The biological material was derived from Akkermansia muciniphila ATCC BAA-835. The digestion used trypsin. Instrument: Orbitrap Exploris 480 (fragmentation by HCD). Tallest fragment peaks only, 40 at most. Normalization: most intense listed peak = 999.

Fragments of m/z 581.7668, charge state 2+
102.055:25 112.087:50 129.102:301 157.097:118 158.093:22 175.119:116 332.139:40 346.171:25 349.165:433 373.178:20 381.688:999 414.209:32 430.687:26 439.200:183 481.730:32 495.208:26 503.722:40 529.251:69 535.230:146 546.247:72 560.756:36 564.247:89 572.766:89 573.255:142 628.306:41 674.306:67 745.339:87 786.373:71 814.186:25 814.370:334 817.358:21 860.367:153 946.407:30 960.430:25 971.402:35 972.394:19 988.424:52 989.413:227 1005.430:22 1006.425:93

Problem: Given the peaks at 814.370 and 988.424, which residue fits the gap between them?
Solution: A residue mass of 174.046, that of cysteine (C) with propionamide, matches the observed gap of 174.054.

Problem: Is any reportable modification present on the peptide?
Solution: Yep: propionamide on C9.

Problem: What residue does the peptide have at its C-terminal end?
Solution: R, that is, arginine.

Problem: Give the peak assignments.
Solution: 175.119 is y1 +R, 349.165 is y2 +C(pam), 535.230 is y4 +GE, 346.171 is y5(2+) +R, 381.688 is y6(2+) +A, 439.200 is y7(2+) +D, 503.722 is y8(2+) +E, 157.097 is b2 +GV, 628.306 is b6, 814.370 is b8 +GE, 988.424 is b9 +C(pam), 158.093 is y1-17, 332.139 is y2-17, 674.306 is y5-17, 745.339 is y6-17, 373.178 is y6-17(2+), 860.367 is y7-17, 430.687 is y7-17(2+), 989.413 is y8-17, 495.208 is y8-17(2+), 129.102 is a2, 786.373 is a8, 572.766 is precursor-18(2+), 573.255 is precursor-17(2+), 414.209 is internal ARGE, 102.055 is imm. E, 112.087 is imm. R-17

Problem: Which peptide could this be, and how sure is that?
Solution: GVEDARGEC(pam)R
Confidence: 90%

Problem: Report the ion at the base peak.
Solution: Identity of m/z 381.688: y6(2+) - the last 6 residues (ARGECR), charge 2+.

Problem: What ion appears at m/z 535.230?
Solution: m/z: 535.230 | Ion: y4 | Description: the last 4 residues (GECR), charge 1+

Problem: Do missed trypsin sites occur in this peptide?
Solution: 1; cleavage was missed after R6.